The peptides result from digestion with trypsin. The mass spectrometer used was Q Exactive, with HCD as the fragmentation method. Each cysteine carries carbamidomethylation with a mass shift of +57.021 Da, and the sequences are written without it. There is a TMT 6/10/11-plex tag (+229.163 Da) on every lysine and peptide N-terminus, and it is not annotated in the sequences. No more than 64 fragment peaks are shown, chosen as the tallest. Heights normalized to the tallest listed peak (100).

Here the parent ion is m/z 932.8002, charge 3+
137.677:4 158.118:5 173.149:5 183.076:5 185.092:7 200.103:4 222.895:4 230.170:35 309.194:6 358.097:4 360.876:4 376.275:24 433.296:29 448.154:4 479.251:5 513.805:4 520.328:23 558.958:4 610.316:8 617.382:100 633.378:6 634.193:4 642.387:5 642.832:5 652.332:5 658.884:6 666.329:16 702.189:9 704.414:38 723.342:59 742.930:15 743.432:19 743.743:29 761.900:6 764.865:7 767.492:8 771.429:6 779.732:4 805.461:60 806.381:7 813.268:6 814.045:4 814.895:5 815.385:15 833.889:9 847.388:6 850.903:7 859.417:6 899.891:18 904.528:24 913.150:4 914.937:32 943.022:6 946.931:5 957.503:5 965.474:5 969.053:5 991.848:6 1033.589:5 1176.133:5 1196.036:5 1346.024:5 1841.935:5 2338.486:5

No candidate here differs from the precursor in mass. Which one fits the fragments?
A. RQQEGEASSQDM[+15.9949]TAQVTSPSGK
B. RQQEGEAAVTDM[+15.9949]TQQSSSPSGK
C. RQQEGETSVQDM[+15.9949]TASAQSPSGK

Chosen: A (RQQEGEASSQDM[+15.9949]TAQVTSPSGK). Matched fragment ions of the b and y series: 15 for A, 10 for B and 10 for C.

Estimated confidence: very strong
Peaks accounted for:
* 617.382 = y4
* 805.461 = y6
* 723.342 = b11++
* 704.414 = y5
* 230.170 = tag ion
* 433.296 = y2
* 904.528 = y7
* 376.275 = y1
* 520.328 = y3
* 743.432 = a4
* 185.092 = SP internal
* 771.429 = b4
* 309.194 = y4++
* 847.388 = b13++
* 957.503 = b6
* 946.931 = b15++
* 479.251 = b6++
* 642.387 = b3
* 200.103 = AQ internal